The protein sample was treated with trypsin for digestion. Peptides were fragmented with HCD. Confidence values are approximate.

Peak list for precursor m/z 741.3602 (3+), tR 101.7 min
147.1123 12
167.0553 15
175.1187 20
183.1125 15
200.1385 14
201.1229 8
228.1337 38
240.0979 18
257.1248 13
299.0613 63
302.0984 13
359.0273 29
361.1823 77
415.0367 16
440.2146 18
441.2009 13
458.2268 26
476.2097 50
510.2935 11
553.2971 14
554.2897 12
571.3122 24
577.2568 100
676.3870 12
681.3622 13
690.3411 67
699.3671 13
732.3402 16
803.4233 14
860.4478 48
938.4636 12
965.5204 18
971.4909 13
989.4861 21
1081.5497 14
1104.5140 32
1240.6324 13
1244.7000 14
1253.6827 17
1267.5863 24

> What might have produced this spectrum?
QVTEIQQQYDEGLITDGER, confident, 99%

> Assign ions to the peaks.
y1 (175.1187); internal-VT-H2O (183.1125); a2 (200.1385); internal-VT (201.1229); b2 (228.1337); internal-QQ (257.1248); internal-DEG (302.0984); y3 (361.1823); b4-H2O (440.2146); b4-NH3 (441.2009); b4 (458.2268); y4 (476.2097); b5-H2O (553.2971); b5 (571.3122); y5 (577.2568); b6-H2O (681.3622); y6 (690.3411); b6 (699.3671); y7 (803.4233); y8 (860.4478); b8-NH3 (938.4636); y9 (989.4861); y10 (1104.5140); y11 (1267.5863)

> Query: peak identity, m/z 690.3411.
The identity of the m/z 690.3411 peak is y6: the last 6 residues (ITDGER), charge 1+.

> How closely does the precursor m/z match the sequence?
The calculated m/z is 741.3572, so the error is +4.0 ppm.

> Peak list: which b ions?
b2, b4, b5 and b6.